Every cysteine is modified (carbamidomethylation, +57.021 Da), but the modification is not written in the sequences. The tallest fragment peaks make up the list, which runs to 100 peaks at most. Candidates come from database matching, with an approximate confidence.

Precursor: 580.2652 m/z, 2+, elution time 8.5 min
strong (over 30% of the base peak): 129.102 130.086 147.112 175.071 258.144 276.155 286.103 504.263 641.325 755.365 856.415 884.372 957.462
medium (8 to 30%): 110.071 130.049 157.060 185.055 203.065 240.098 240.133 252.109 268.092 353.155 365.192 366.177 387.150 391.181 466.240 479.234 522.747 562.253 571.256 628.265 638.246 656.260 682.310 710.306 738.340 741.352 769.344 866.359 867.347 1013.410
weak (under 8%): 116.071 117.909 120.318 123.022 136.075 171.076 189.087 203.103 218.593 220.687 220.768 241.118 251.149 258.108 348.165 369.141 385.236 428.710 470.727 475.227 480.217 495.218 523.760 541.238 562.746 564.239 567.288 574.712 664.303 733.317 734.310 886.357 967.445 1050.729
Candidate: DSTTNHLDEK
Est. probability: 99%
Could also be: none in contention
Mods: none
Molecular formula: C46H74N14O21
Theoretical neutral mass: 1158.5153 Da
Precursor mass error: +0.5 ppm
Matched intensity: 80%
Backbone bonds with an ion: 9 of 9
Protein match: LWamide neuropeptides isoform X1 (LOC116296704, A0A6P8I7G4)
Stretches of unproven order: none
Peak identities: 147.112 (y1), 276.155 (y2), 391.181 (y3), 504.263 (y4), 641.325 (y5), 755.365 (y6), 856.415 (y7), 428.710 (y7++), 957.462 (y8), 479.234 (y8++), 522.747 (y9++), 203.065 (b2), 656.260 (b6), 769.344 (b7), 884.372 (b8), 1013.410 (b9), 129.102 (y1-H2O), 130.086 (y1-NH3), 258.144 (y2-H2O), 738.340 (y6-NH3), 185.055 (b2-H2O), 286.103 (b3-H2O), 387.150 (b4-H2O), 638.246 (b6-H2O), 866.359 (b8-H2O), 867.347 (b8-NH3), 175.071 (a2), 628.265 (a6), 741.352 (a7), 571.256 (prec-H2O++), 171.076 (int ST-H2O), 189.087 (int ST), 203.103 (int TT), 251.149 (int HL), 252.109 (int NH), 353.155 (int TNH), 365.192 (int NHL), 366.177 (int HLD), 466.240 (int TNHL), 480.217 (int NHLD), 495.218 (int HLDE), 110.071 (H immonium)

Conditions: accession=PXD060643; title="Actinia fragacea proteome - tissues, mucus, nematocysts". The sample was obtained from Actinia fragacea. Sample conditions: extract: SDT buffer protein extract, trypsin digest. Cleaved with trypsin. Spectra from Q Exactive HF.